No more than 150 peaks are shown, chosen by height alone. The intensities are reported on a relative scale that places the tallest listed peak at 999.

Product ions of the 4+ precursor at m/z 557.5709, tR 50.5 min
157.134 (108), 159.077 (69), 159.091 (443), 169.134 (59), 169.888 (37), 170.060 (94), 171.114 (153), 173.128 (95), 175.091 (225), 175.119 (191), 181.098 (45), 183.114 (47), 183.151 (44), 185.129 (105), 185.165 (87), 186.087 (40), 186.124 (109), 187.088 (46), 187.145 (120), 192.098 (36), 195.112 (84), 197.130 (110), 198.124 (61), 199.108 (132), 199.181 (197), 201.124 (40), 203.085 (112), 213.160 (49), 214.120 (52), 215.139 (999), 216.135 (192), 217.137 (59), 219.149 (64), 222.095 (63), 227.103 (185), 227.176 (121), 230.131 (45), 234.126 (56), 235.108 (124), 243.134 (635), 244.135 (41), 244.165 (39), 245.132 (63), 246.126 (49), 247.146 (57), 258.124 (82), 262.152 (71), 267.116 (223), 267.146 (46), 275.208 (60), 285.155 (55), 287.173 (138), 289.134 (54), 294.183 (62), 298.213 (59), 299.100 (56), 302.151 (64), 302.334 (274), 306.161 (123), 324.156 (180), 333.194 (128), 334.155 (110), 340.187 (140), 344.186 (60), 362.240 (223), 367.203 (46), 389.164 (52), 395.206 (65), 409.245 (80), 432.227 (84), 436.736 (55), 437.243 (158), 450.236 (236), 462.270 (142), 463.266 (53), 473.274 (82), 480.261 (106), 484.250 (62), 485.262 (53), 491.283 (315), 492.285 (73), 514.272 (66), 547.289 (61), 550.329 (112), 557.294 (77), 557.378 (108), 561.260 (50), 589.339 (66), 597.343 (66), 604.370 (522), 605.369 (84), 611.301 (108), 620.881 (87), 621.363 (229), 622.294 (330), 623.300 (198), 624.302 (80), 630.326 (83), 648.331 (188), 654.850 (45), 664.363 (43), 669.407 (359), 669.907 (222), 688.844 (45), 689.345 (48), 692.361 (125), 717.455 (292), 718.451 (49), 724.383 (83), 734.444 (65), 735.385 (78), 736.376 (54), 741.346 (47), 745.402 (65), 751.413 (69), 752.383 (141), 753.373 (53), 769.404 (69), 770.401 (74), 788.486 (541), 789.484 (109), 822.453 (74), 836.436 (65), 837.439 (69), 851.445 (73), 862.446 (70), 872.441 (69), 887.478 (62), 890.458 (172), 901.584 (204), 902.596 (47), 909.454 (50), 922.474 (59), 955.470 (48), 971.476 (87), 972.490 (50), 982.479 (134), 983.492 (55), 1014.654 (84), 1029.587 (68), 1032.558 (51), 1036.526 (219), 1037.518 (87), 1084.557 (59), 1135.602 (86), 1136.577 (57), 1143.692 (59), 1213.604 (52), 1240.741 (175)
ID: LETGKYPTPPELLAIIESKK
Certainty: secure
Close rivals: none found
Modified residues: none
Chemical formula: C103H171N23O31
Theoretical neutral mass: 2226.2511 Da
Error: +1.5 ppm
Share of listed intensity explained: 42%
Bonds covered: 15 of 19
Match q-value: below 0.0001
Source protein: Rdx family protein (QR46_1537, A0A132NXR3)
Species: Giardia duodenalis
Annotated peaks: y2 +KK at 275.208; y3 +S at 362.240; y4 +E at 491.283; y5 +I at 604.370; y6 +I at 717.455; y7 +A at 788.486; y8 +L at 901.584; y9 +L at 1014.654; y10 +E at 1143.692; y11 +P at 1240.741; y11++ at 620.881; y12++ +P at 669.407; b2 +LE at 243.134; b3 +T at 344.186; b6 +GKY at 692.361; b7++ +P at 395.206; b8 +T at 890.458; b10 +PP at 1084.557; b11 +E at 1213.604; y4-H2O at 473.274; b8-H2O at 872.441; b8-H2O++ at 436.736; b9-H2O++ at 485.262; b12-H2O++ at 654.850; b19-NH3++ at 1032.558; a2 at 215.139; a6 at 664.363; int. TGK at 287.173; int. LLA at 298.213; int. PPE at 324.156; int. PEL at 340.187; int. PPEL at 437.243; int. TGKY at 450.236; int. PPELLA at 621.363; b2 13C at 244.135; y4 13C at 492.285; y5 13C at 605.369; y12++ 13C at 669.907; y7 13C at 789.484
Probably co-isolated: MAWFVNAVTHGYFK, 3+, precursor 557.61. Ions: b2 at 203.085; y2 at 294.183; b3 at 389.164; y7 at 851.445; y8 at 922.474; y9 at 1036.526

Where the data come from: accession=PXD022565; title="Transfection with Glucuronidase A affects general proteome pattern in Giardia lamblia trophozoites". The sample material stems from Giardia duodenalis assemblage B. Experimental condition: strain: WBC6; material: trophozoites; genotype: wild type (untransfected); medium: modified TYI-S-33. Digested with trypsin. Measured on Q Exactive HF (HCD).